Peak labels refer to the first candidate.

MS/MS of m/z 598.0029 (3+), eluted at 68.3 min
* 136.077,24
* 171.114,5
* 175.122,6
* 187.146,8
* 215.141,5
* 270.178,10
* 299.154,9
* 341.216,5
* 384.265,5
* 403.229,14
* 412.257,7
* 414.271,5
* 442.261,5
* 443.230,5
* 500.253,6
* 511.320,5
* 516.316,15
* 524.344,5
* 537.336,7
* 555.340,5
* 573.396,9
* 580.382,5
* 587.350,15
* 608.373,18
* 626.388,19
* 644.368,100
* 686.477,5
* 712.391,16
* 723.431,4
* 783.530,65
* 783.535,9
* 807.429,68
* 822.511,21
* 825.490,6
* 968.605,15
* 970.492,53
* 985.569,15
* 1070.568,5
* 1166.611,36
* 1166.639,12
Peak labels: 175.122 = y1, 403.229 = y3, 516.316 = y4, 587.350 = y5, 644.368 = y6, 807.429 = y7, 970.492 = y8, 1166.611 = y10, 215.141 = b2, 442.261 = b5, 555.340 = b6, 626.388 = b7, 723.431 = b8, 822.511 = b9, 985.569 = b10, 537.336 = b6-H2O, 608.373 = b7-H2O, 187.146 = a2, 414.271 = a5, 171.114 = LG internal, 341.216 = LGGI internal, 136.077 = immonium Y
Proposed peptides:
#1 TLGGILAPVYYGALIDR [99%]
PTMs: none; Molecular formula: C84H134N20O23; Calculated mass: 1790.9931 Da; Mass error: -3.5 ppm; Matched intensity: 69%; Backbone bonds with an ion: 12 of 16; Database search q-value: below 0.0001; Neutral mass: 1790.987 Da; Order not fixed by the main ion series: T1-L2, G3-I5, I15-D16

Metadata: The protease used was trypsin.